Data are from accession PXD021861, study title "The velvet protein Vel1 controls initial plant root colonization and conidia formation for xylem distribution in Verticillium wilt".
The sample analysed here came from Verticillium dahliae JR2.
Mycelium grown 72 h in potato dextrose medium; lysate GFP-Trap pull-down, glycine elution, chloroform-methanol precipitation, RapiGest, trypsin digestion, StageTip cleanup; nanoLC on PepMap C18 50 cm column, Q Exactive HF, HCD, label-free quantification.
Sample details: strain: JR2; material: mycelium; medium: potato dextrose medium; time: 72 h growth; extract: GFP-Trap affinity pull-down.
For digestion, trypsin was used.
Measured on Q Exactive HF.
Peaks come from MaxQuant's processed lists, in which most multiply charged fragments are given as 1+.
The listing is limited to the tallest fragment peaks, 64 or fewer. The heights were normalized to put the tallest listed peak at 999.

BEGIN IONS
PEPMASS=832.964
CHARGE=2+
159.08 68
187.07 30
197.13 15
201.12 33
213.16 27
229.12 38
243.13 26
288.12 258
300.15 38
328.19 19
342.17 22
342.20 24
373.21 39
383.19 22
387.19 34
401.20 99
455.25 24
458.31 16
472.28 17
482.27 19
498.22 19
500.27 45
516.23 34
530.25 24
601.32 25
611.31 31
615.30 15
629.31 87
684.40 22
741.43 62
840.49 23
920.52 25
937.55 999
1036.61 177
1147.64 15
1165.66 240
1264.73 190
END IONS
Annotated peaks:
458.31 → y4
684.40 → y6 +PE
741.43 → y7 +G
840.49 → y8 +V
937.55 → y9 +P
1036.61 → y10 +V
1165.66 → y11 +E
1264.73 → y12 +V
159.08 → b2 +TG
288.12 → b3 +E
401.20 → b4 +I
500.27 → b5 +V
629.31 → b6 +E
920.52 → y9-NH3
1147.64 → y11-H2O
383.19 → b4-H2O
482.27 → b5-H2O
611.31 → b6-H2O
373.21 → a4
472.28 → a5
601.32 → a6
187.07 → internal GE
197.13 → internal VP
201.12 → internal VE-CO
213.16 → internal IV
229.12 → internal VE
243.13 → internal EI
300.15 → internal GEI
328.19 → internal VEV
342.20 → internal EIV
Putative IDs: {"TGEIVEVPVGPELLGR": "99%"}
Molecular formula: C74H125N19O24; Calculated monoisotopic mass: 1663.9145 Da; Source protein: ATP synthase subunit alpha (BJF96_g10129, A0A2J8E1K6); Location: 134-149; Taxon: Verticillium dahliae; Precursor neutral mass: 1663.913 Da; Residues the ladder does not order: T1-G2, P11-E12, L13-R16